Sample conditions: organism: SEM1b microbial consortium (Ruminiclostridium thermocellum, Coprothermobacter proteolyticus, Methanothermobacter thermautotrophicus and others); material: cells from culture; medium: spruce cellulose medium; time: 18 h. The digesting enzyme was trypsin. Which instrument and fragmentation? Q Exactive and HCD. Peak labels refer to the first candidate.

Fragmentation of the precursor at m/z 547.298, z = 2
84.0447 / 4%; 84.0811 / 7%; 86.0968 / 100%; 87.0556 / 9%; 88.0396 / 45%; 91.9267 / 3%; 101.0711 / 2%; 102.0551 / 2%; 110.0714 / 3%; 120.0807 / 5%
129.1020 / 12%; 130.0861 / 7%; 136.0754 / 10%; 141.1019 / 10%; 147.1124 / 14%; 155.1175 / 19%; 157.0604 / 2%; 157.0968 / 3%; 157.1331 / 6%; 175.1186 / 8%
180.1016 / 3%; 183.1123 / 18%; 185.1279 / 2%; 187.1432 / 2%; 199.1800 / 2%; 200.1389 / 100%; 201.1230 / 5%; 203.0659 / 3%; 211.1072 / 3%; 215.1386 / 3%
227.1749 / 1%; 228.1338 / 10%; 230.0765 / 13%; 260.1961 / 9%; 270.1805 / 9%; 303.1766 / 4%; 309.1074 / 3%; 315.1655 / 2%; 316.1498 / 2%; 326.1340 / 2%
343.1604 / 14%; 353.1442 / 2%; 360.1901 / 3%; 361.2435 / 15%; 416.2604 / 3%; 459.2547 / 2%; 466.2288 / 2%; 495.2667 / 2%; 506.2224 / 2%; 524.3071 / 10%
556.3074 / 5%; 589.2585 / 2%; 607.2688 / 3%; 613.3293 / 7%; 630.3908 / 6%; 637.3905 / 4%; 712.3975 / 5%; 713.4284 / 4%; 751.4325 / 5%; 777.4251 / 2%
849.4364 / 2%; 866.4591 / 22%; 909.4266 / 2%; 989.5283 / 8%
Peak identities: 147.1124 is y(1) +K | 260.1961 is y(2) +L | 361.2435 is y(3) +T | 751.4325 is y(6) +LYN | 866.4591 is y(7) +D | 228.1338 is b(2) +NL | 343.1604 is b(3) +D | 129.1020 is y(1)-H2O | 130.0861 is y(1)-NH3 | 849.4364 is y(7)-NH3 | 211.1072 is b(2)-NH3 | 326.1340 is b(3)-NH3 | 87.0556 is a(1) | 200.1389 is a(2) | 315.1655 is a(3) | 187.1432 is TL-CO internal | 215.1386 is TL internal | 506.2224 is DLYN internal | 84.0811 is immonium K-NH3 | 86.0968 is immonium L/I | 88.0396 is immonium D | 136.0754 is immonium Y
Match: NLDLYNTLK
Match probability: 0.95
Mods: none; Chemical formula: C49H80N12O16; Neutral mass: 1092.581 Da
Probably co-isolated: GVLLVGPPGTGK, charge 2, m/z 547.83; its peaks: 157.0968 is b(2) | 270.1805 is b(3) | 459.2547 is y(5) | 556.3074 is y(6) | 613.3293 is y(7) | 712.3975 is y(8)